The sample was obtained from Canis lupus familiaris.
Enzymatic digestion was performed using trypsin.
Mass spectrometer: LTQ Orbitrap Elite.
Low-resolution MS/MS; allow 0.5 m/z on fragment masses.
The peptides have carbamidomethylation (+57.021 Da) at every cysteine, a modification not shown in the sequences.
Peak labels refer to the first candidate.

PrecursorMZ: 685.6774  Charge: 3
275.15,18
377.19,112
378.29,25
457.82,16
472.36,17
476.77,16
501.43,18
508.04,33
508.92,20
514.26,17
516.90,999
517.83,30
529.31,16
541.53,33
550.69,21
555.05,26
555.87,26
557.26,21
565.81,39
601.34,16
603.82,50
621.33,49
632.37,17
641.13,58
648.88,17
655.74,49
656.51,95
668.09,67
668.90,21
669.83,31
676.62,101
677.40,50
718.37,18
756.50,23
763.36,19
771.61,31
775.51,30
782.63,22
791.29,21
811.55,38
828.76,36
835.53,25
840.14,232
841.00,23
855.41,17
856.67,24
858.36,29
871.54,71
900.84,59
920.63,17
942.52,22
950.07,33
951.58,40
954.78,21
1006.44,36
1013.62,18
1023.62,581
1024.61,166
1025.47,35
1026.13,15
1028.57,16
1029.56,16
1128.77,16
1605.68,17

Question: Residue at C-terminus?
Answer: R, arginine.

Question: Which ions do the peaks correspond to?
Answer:
| m/z | ion |
|---|---|
| 377.19 | y3 +TTR |
| 621.33 | y5 +ED |
| 775.51 | y7 +GP |
| 516.90 | y9++ +TR |
| 771.61 | y14++ |
| 811.55 | b7 |
| 1023.62 | b9 +PD |
| 641.13 | b11++ +TR |
| 782.63 | b14++ +GPE |
| 840.14 | b15++ +D |
| 378.29 | y3 13C |
| 1024.61 | b9 13C |

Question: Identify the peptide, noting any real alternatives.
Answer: VREESPLPDTRGPEDTTR
Match confidence: very high, 99%

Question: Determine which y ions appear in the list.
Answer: y3, y5, y7, y9 and y14.

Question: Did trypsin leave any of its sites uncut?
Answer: Number missed: 2, directly after R2 and R11.